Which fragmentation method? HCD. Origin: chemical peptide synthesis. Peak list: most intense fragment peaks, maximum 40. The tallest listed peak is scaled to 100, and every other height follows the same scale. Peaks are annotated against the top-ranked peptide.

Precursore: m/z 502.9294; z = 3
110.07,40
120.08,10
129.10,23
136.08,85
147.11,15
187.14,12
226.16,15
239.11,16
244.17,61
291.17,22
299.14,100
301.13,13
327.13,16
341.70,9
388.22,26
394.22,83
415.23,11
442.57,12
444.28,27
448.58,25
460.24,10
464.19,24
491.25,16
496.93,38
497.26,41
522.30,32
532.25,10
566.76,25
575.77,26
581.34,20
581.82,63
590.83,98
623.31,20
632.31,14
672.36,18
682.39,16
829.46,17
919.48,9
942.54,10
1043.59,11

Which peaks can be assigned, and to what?
imm H at 110.07, imm F at 120.08, y1-H2O at 129.10, imm Y at 136.08, y1 at 147.11, y2-H2O at 226.16, int(HT) at 239.11, y2 at 244.17, y5++ at 291.17, a2 at 299.14, int(YH) at 301.13, b2 at 327.13, y6++ at 341.70, y10+++ at 394.22, y7++ at 415.23, y4 at 444.28, y11+++ at 448.58, b3 at 464.19, precursor-H2O+++ at 496.93, precursor-NH3+++ at 497.26, y9++ at 522.30, b8++ at 532.25, b9-H2O++ at 566.76, b9++ at 575.77, y5 at 581.34, y10-H2O++ at 581.82, y10++ at 590.83, b10-H2O++ at 623.31, b10++ at 632.31, y11++ at 672.36, y6 at 682.39, y7 at 829.46, y8 at 942.54, y9 at 1043.59

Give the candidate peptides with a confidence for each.
YYHTLFTHSLPK (prob. 0.99)